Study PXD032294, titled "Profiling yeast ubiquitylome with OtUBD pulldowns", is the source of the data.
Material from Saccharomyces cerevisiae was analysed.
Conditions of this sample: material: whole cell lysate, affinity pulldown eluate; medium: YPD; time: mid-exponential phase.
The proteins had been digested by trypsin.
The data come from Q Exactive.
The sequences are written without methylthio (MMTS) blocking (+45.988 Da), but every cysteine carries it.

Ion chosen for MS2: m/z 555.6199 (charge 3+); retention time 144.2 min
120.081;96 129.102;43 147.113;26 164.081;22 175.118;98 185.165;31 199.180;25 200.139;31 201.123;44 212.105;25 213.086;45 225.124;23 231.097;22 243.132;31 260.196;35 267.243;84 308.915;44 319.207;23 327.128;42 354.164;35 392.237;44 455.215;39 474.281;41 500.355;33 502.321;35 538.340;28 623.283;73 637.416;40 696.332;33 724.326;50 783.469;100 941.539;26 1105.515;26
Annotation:
| m/z | ion |
|---|---|
| 120.081 | immonium F |
| 129.102 | y1-18 |
| 147.113 | y1 |
| 260.196 | y2 |
| 327.128 | int(PND) |
| 474.281 | b4 |
| 502.321 | y4 |
| 623.283 | b5 |
| 696.332 | a6 |
| 724.326 | b6 |
| 941.539 | y8 |
Peptide matches:
  RLGFCTPNDIIELK, 90%
Modified residues: only the fixed ones
Formula: C73H121N19O21S2
Calculated mass: 1663.8426 Da
Mass error: -2.8 ppm
Matched intensity: 36%
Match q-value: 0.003
From protein: ATP-dependent RNA helicase DOB1 (MTR4, P47047)
Residues: 891-904
Observed mass: 1663.838 Da